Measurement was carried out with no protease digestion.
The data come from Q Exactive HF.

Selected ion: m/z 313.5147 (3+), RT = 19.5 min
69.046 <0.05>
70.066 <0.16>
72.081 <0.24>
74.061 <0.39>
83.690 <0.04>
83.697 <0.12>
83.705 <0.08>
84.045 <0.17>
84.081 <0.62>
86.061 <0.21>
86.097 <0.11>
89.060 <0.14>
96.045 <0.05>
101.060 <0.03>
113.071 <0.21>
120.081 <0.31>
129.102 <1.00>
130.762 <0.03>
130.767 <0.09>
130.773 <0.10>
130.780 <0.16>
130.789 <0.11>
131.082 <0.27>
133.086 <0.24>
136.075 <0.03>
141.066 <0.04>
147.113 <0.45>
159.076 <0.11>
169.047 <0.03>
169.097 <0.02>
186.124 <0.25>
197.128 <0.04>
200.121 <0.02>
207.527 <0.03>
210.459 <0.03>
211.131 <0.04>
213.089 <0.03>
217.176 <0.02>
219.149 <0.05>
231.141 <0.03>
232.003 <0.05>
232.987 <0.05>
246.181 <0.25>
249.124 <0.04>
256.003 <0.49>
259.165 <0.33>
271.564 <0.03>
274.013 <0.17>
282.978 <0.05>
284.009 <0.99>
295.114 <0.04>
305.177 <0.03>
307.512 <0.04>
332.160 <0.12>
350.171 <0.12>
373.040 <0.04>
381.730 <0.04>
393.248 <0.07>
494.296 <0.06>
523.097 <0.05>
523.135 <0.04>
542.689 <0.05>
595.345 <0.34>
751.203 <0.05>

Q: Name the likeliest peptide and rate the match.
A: GTGKTTFVK
ID confidence: secure, 99%
Other possibilities: none found

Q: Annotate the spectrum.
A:
ion	m/z
y1+	147.11
y1++	74.06
y2+	246.18
y3+	393.25
y3++	197.13
y4+	494.30
y5+	595.35
b2+	159.08
y1-H2O+	129.10
y7-H2O++	381.73
b2-H2O+	141.07
a2+	131.08
prec-H2O+++	307.51
internal-TTF-H2O	332.16
internal-TTF	350.17
Imm-V	72.08
Imm-K-NH3	84.08
Imm-F	120.08

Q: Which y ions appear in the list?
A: y1, y2, y3, y4 and y5.